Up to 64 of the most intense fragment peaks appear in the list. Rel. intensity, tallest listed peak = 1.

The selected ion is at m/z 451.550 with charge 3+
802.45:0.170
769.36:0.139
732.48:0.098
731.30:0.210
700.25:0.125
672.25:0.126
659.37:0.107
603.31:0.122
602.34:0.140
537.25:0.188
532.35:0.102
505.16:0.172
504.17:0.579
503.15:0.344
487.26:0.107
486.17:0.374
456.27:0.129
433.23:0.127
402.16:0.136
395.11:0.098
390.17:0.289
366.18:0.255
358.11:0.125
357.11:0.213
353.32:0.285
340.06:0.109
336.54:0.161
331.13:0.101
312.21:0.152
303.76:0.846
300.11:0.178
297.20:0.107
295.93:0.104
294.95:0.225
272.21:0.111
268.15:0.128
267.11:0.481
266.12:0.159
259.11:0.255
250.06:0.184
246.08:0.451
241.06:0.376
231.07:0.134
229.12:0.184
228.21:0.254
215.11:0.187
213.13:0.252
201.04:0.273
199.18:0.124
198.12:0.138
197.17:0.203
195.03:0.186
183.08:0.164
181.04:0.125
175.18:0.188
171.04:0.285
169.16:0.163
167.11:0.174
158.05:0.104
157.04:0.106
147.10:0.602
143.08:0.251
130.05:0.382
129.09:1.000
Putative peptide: EEVKS[+79.9663]PVEEVK
Posterior probability: 0.99
Modified residues: phosphorylation on S5
Formula: C55H94N13O24P
Share of listed intensity explained: 31%
Source protein: Neurofilament heavy polypeptide (Nefh, P16884)
Protein positions: 876-886
Protein's organism: Rattus norvegicus
Observed mass: 1351.628 Da
Stretches of unproven order: V3-K4, P6-V7
Peaks accounted for: 147.10 [y1]; 246.08 [y2]; 504.17 [y4]; 700.25 [y6]; 259.11 [b2]; 486.17 [b4]; 129.09 [y1-18]; 357.11 [y3-18]; 769.36 [y7-98]; 241.06 [b2-18]; 340.06 [b3-18]; 231.07 [a2]; 487.26 [b4 iso1]

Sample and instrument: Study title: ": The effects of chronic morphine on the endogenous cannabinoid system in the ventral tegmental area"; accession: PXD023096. Sample origin: Rattus norvegicus. MS instrument: Orbitrap Fusion Lumos. The fragment scans are low resolution (about ±0.5 m/z).